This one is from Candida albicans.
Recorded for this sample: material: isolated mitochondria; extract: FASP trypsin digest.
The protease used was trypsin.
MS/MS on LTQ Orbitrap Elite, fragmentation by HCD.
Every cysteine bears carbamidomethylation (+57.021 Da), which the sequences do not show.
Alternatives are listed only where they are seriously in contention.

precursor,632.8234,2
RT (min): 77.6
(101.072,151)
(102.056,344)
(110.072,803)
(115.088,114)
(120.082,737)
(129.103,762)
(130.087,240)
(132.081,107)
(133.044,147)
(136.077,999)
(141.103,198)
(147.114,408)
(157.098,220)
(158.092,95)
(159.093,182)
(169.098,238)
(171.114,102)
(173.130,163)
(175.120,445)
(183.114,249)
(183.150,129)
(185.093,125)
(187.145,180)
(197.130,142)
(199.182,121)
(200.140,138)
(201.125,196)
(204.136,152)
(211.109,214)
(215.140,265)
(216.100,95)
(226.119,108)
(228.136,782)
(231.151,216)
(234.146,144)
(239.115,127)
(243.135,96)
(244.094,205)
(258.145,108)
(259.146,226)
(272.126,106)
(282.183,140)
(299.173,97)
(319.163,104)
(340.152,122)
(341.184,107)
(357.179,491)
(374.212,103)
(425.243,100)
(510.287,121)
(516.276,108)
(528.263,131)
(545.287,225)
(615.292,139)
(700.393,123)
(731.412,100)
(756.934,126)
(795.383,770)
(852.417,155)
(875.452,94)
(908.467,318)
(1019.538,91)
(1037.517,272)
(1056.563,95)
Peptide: LNEIYSPSWR
Reliability: 0.99
Mods: none | Formula: C58H85N15O17 | Precursor mass error: +5.9 ppm | Explained intensity: 39% | Bonds covered: 5 of 9 | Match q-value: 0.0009 | Protein match: EngB-type G domain-containing protein (CAALFM_C111560CA, A0A1D8PF73) | Location: 69-78 | Stretches of unproven order: L1-N2, Y5-S6, P7-W9
Peak annotations: y1 (175.120); y4 (545.287); y6 (795.383); y7 (908.467); y8 (1037.517); b2 (228.136); b3 (357.179); y1-NH3 (158.092); y4-NH3 (528.263); y5-NH3 (615.292); b2-NH3 (211.109); b3-NH3 (340.152); a2 (200.140); internal-SPS (272.126); Imm-E (102.056); Imm-Y (136.077); Imm-W (159.093)